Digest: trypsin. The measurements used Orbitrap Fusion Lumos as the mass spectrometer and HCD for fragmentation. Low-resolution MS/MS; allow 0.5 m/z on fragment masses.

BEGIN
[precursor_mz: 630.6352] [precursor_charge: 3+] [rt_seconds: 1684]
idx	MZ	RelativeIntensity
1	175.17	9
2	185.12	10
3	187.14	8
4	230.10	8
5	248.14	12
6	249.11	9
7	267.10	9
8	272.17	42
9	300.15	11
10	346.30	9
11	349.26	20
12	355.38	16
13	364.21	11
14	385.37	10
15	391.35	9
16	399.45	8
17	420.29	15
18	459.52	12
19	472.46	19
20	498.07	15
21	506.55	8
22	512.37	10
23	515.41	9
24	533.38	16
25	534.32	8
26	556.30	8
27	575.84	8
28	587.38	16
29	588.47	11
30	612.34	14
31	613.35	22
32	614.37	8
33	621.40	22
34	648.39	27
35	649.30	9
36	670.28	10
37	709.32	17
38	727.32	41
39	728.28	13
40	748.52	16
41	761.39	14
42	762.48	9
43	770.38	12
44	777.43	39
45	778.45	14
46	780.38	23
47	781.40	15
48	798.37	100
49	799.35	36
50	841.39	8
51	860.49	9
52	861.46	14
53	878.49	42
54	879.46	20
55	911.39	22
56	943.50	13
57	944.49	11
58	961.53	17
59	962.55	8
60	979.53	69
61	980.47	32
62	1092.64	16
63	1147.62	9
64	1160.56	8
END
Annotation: y2 +TK 248.14, y3 +T 349.26, y3^2+ 175.17, y4 +A 420.29, y5 +I 533.38, y6 +D 648.39, y7 +E 777.43, y8 +T 878.49, y9 +T 979.53, y10 +I 1092.64, b2 +EH 267.10, b5 +GTM 556.30, b6 +N 670.28, b7 +G 727.32, b7^2+ 364.21, b8 +A 798.37, b9 +I 911.39, b10^2+ +T 506.55, y8-H2O 860.49, y8-NH3 861.46, y9-H2O 961.53, b7-H2O 709.32, b8-H2O 780.38, a8 770.38, y6 isotope 649.30, b7 isotope 728.28, y7 isotope 778.45, b8 isotope 799.35, y8 isotope 879.46, y9 isotope 980.47
Likeliest peptide: EHGTMNGAITTEDIATTK 99%
Elemental formula: C77H128N22O31S
Monoisotopic mass: 1888.8837 Da
Precursor error: +0.1 ppm
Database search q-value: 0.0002